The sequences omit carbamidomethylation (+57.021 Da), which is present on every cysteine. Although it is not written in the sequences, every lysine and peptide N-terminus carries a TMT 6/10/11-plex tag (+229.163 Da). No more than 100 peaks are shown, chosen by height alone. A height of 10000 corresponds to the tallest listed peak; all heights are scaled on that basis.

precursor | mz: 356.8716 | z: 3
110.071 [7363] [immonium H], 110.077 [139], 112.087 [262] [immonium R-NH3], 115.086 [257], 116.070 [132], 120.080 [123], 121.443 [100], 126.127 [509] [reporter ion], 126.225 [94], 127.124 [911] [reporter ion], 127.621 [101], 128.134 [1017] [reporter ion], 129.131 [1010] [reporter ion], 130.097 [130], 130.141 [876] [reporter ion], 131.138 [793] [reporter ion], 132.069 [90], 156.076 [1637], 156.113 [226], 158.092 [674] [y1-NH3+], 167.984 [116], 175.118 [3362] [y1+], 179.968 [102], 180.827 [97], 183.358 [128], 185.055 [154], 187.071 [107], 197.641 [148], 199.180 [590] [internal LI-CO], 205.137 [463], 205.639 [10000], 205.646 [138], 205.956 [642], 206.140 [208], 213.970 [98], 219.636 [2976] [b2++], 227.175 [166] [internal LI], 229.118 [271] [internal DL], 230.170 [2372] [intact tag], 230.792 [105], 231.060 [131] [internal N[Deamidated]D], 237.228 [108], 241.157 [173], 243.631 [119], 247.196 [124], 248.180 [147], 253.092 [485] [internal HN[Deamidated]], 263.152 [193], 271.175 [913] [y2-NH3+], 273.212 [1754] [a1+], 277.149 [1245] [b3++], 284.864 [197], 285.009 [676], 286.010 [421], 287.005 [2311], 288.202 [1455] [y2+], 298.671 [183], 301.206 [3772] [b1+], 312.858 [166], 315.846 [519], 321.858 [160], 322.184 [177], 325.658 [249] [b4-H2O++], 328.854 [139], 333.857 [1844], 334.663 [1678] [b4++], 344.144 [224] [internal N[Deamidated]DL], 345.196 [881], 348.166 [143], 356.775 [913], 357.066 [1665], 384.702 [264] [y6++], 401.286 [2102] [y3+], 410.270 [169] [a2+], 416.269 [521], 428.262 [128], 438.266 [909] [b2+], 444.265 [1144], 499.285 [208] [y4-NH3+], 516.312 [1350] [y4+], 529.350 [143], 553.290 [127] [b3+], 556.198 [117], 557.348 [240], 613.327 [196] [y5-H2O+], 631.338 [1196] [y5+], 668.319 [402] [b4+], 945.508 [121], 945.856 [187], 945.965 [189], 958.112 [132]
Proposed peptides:
* AHN[Deamidated]DLIR, probability 0.99
Elemental formula: C43[13C]4H78N13[15N]O14
Calculated monoisotopic mass: 1067.5926 Da
Precursor error: +0.3 ppm
Explained intensity: 59%
Backbone bonds with an ion: 6 of 6
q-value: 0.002
Precursor neutral mass: 1067.593 Da

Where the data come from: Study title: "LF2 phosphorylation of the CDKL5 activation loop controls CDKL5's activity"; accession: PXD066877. The sample comes from Chlamydomonas reinhardtii. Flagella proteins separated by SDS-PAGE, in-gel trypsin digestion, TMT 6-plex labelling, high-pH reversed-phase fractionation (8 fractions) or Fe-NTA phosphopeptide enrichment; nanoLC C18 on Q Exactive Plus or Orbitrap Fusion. The sample: method: TMT 6-plex, Q Exactive Plus. The peptides come from proteins digested with trypsin. Fragmentation was done with HCD.